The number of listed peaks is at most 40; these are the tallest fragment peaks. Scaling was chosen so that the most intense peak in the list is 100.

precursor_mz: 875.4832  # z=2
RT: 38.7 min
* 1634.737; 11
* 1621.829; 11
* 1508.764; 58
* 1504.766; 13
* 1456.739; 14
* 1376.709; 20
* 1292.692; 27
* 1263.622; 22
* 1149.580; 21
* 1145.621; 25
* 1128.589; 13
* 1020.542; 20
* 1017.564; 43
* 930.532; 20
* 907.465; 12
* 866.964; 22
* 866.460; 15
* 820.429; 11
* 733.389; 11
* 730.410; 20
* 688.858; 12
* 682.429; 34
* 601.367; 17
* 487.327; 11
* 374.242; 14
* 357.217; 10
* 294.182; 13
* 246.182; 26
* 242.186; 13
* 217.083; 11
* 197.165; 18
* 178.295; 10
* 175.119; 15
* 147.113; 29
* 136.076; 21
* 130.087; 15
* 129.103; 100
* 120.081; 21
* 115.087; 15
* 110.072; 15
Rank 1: KISEFQSSIENLQVK
Probability correct: 90%
Other contenders: none
Mods: none
Elemental formula: C77H128N20O26
Theoretical neutral mass: 1748.9309 Da
Precursor mass error: +12.0 ppm
Explained intensity: 80%
Cleavages seen: 13 of 14
Protein match: Guanine nucleotide exchange factor VAV2 (VAV2, P52735)
Protein positions: 385-399
Taxon: Homo sapiens
Measured neutral mass: 1748.952 Da
Order not shown by the fragments: S3-E4
Fragment ions:
* 1634.737; 11 ?
* 1621.829; 11 y14
* 1508.764; 58 y13
* 1504.766; 13 b13
* 1456.739; 14 ?
* 1376.709; 20 b12
* 1292.692; 27 y11
* 1263.622; 22 b11
* 1149.580; 21 b10
* 1145.621; 25 y10
* 1128.589; 13 y10-17
* 1020.542; 20 b9
* 1017.564; 43 y9
* 930.532; 20 y8
* 907.465; 12 b8
* 866.964; 22 precursor-17^2
* 866.460; 15 precursor-18^2
* 820.429; 11 b7
* 733.389; 11 b6
* 730.410; 20 y6
* 688.858; 12 b12^2
* 682.429; 34 ?
* 601.367; 17 y5
* 487.327; 11 y4
* 374.242; 14 y3
* 357.217; 10 y3-17
* 294.182; 13 ?
* 246.182; 26 y2
* 242.186; 13 b2
* 217.083; 11 int. SE
* 197.165; 18 ?
* 178.295; 10 ?
* 175.119; 15 ?
* 147.113; 29 y1
* 136.076; 21 ?
* 130.087; 15 y1-17
* 129.103; 100 y1-18
* 120.081; 21 F immonium
* 115.087; 15 ?
* 110.072; 15 ?

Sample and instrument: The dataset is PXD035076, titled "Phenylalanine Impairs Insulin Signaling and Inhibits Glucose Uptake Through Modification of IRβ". The sample originates from Homo sapiens. Conditions of this sample: strain: HepG2; material: cells; genotype: ectopic expression of FLAG-tagged insulin receptor; extract: anti-FLAG immunoprecipitation of insulin receptor, on-bead trypsin digest. Protease: trypsin. Instrument = Orbitrap Fusion Lumos; fragmentation = HCD.